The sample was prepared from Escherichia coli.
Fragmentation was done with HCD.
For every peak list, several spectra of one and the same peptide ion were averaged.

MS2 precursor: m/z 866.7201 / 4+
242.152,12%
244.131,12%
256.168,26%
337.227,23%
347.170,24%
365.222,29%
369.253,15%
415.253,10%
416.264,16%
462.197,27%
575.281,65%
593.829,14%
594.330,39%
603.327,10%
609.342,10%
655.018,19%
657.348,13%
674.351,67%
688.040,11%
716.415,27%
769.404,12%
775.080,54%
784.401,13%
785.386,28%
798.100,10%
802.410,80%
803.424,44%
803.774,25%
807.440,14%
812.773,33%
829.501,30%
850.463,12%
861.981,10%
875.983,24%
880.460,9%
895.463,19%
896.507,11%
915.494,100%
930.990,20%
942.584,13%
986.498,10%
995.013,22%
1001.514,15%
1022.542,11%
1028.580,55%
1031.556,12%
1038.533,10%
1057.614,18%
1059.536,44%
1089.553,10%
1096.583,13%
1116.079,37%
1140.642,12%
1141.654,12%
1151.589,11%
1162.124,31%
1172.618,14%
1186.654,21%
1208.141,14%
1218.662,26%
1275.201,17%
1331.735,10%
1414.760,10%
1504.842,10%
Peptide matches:
- RPYSVILLDEVEKAHPDVFNILLQVLDDGR 99%
Modified residues: none
Calculated mass: 3462.8511 Da
Share of listed intensity explained: 64%
Bond coverage: 18 of 29
Protein match: Chaperone protein ClpB (clpB, P63284)
Position in protein: 669-698
Organism: Escherichia coli
Fragment matches: [(242.15, "int(LQ)"), (347.17, "y3"), (415.25, "b7²⁺"), (462.20, "y4"), (575.28, "y5"), (593.83, "b10²⁺"), (603.33, "b5"), (655.02, "b17³⁺"), (674.35, "y6"), (688.04, "b18³⁺"), (716.42, "b6"), (775.08, "b20³⁺"), (784.40, "y7-H2O"), (785.39, "y7-NH3"), (802.41, "y7"), (803.42, "y7 M+1"), (812.77, "b21³⁺"), (829.50, "b7"), (850.46, "b22³⁺"), (875.98, "b15²⁺"), (915.49, "y8"), (942.58, "b8"), (1028.58, "y9"), (1031.56, "b18²⁺"), (1057.61, "b9"), (1096.58, "b19-NH3²⁺"), (1141.65, "y10"), (1162.12, "b20²⁺"), (1186.65, "b10"), (1218.66, "b21²⁺"), (1275.20, "b22²⁺"), (1331.74, "b23²⁺"), (1414.76, "b12")]